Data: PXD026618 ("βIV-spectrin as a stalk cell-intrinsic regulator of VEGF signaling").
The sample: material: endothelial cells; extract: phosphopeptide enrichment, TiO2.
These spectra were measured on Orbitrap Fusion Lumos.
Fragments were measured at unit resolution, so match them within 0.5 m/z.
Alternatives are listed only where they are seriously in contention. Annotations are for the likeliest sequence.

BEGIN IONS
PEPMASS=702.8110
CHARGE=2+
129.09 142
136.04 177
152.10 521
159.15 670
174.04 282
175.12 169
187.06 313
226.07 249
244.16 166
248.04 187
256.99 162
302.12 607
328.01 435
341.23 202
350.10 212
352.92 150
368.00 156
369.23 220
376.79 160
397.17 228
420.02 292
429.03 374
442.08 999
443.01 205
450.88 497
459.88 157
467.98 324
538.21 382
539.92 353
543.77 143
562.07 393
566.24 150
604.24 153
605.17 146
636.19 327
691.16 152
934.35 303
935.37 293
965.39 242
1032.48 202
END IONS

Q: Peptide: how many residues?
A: It has 13 residues.

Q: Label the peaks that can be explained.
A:
| m/z | ion |
|---|---|
| 244.16 | y2 +PK |
| 636.19 | y5 +PQS(+79.97) |
| 935.37 | y8 +GNQ |
| 1032.48 | y9 +P |
| 187.06 | b2 +SV |
| 302.12 | b3 +D |
| 129.09 | y1-H2O |
| 226.07 | y2-H2O |
| 538.21 | y5-H3PO4 |
| 934.35 | y9-H3PO4 |
| 159.15 | a2 |
| 467.98 | y9-H3PO4^2 or y8^2 |

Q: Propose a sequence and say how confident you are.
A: SVDAPGNQPQS(+79.97)PK (confidence 0.99)

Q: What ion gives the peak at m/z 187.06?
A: The m/z 187.06 peak is b2, meaning the first 2 residues (SV), charge 1+.

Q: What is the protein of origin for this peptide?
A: Basic leucine zipper transcriptional factor ATF-like 3 (Batf3, Q9D275), residues 14 to 26.

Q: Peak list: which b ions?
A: b2 and b3.

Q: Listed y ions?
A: y2, y5, y8 and y9.